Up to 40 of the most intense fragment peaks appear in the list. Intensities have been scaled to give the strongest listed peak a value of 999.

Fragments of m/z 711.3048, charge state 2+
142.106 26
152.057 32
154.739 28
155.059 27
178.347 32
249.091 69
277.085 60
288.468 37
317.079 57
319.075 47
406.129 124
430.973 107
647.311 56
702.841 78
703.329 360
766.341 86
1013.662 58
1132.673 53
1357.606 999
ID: M(ox)EELHSQEM(ox)QK
Est. probability: 0.90
PTMs: oxidation on M1 and oxidation on M9 | Formula: C56H92N16O23S2 | Theoretical neutral mass: 1420.5963 Da | Precursor mass error: -0.9 ppm | Share of listed intensity explained: 15% | Backbone bonds with an ion: 3 of 10 | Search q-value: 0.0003 | Species: Mus musculus
Interpreted peaks: 249.091 -> a2 | 277.085 -> b2 | 406.129 -> b3 | 766.341 -> y6

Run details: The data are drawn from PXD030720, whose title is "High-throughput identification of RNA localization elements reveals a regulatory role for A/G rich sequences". Taxon: Mus musculus. Sample conditions: material: RNA pull-down eluate from differentiated neuronal cell lysate; extract: desthiobiotinylated RNA affinity purification. The peptides result from digestion with trypsin. Mass spectrometer used: Q Exactive HF. Fragment m/z values are singly charged equivalents where a charge could be assigned, and as recorded otherwise.